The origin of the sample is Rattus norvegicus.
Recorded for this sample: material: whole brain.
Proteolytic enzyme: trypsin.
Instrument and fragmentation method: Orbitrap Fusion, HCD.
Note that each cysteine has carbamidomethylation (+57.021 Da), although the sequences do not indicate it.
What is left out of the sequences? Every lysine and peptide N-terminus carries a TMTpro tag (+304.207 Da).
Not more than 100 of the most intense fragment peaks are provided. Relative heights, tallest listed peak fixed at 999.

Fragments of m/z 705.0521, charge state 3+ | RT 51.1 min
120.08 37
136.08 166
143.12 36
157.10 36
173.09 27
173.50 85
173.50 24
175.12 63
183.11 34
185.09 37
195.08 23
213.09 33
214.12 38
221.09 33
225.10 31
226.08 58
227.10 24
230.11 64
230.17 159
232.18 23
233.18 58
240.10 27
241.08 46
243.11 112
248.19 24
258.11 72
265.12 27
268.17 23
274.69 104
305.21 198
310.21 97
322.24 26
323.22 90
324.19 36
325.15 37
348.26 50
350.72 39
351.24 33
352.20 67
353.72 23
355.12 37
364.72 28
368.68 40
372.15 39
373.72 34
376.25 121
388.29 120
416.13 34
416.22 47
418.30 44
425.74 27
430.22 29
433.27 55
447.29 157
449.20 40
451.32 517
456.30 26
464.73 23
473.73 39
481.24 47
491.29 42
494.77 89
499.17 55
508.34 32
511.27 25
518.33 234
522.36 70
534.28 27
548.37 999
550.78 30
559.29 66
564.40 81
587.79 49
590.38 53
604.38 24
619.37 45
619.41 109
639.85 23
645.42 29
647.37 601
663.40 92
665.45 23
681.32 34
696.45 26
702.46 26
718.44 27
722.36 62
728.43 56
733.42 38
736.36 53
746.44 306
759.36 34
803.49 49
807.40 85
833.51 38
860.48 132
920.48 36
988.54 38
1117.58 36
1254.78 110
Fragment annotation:
- 451.32: y1 +K
- 548.37: y2 +P
- 274.69: y2 2+
- 663.40: y3 +D
- 833.51: y5 +GL
- 376.25: b1 +A
- 447.29: b2 +A
- 518.33: b3 +A
- 647.37: b4 +E
- 746.44: b5 +V
- 860.48: b6 +N
- 988.54: b7 +Q
- 1117.58: b8 +E
- 728.43: b5-H2O
- 348.26: a1
- 619.37: a4
- 718.44: a5
- 185.09: int(DP-CO)
- 213.09: int(DP)
- 214.12: int(VN)
- 221.09: int(YG)
- 230.11: int(QE-CO)
- 240.10: int(QE-H2O)
- 243.11: int(NQ)
- 258.11: int(QE)
- 372.15: int(NQE)
- 449.20: int(YGLD)
- 136.08: imm. Y
- 305.21: cleaved tag
Top hit: AAAEVNQEYGLDPK
Reliability: 0.99
Modified residues: only the fixed ones | Elemental formula: C81[13C]14H151N19[15N]4O30 | Calculated mass: 2112.1348 Da | Backbone bonds with an ion: 12 of 13 | From protein: Fumarate hydratase, mitochondrial (Fh, P14408) | Protein positions: 99-112 | Species: Rattus norvegicus